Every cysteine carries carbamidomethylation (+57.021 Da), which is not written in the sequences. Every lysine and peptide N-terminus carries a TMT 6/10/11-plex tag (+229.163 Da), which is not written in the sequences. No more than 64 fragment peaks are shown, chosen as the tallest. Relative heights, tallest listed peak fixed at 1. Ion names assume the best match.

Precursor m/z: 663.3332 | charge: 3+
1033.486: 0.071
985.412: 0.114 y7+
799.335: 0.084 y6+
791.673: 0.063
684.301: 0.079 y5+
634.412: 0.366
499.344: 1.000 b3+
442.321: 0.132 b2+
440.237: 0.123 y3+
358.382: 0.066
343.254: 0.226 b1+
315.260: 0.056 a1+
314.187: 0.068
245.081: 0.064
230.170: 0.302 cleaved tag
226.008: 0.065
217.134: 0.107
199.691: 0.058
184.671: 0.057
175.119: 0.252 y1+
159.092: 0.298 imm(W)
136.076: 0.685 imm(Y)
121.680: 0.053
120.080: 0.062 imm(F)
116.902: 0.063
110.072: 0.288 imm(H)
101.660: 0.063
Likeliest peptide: LVGYPPFWDEDQHR (confidence 0.99)
PTMs: only the fixed ones; Formula: C90[13C]4H131N22[15N]O25; Theoretical neutral mass: 1986.9791 Da; Intensity explained: 76%; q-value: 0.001; Observed mass: 1986.978 Da; Specificity: one end was not made by the enzyme; Residues the ladder does not order: Y4-F7, E10-D11, Q12-H13

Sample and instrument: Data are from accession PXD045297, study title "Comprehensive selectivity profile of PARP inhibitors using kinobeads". Sample source (organism): Homo sapiens. Sample conditions: material: lysate mix of HEK293, K-562, HepG2 cells and placenta; method: kinobeads pull-down, TMT labelled. The digestion used trypsin.